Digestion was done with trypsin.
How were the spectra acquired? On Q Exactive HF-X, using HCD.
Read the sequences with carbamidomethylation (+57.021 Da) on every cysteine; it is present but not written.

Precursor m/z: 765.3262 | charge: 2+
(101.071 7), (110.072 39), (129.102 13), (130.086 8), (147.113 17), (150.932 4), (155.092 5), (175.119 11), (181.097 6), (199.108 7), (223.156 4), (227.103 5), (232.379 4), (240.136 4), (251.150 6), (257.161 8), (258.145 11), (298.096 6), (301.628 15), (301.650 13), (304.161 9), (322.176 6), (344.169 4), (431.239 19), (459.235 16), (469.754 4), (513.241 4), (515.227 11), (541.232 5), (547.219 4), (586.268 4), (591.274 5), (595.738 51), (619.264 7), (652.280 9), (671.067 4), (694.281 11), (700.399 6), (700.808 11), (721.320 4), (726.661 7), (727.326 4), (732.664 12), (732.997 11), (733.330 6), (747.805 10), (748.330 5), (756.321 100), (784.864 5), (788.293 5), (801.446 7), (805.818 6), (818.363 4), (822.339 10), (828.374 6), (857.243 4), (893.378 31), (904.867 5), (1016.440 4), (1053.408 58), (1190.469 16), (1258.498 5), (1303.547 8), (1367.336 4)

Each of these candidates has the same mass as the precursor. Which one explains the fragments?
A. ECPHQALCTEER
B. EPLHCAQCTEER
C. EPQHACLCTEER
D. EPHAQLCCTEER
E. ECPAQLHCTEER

EPLHCAQCTEER, choice B. How many b and y ions match? 4 for A, 12 for B, 7 for C, 7 for D and 4 for E.

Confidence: very high, 99%
Peak labels:
101.071 imm. Q
110.072 imm. H
175.119 y1
199.108 a2
223.156 internal LH-CO
227.103 b2
251.150 internal LH
298.096 internal HC
304.161 y2
322.176 b3-H2O
459.235 b4-H2O
595.738 y9²⁺
619.264 b5-H2O
652.280 y10²⁺
694.281 y5
700.808 y11²⁺
756.321 parent-H2O²⁺
818.363 b7-H2O
822.339 y6
893.378 y7
1053.408 y8
1190.469 y9
1303.547 y10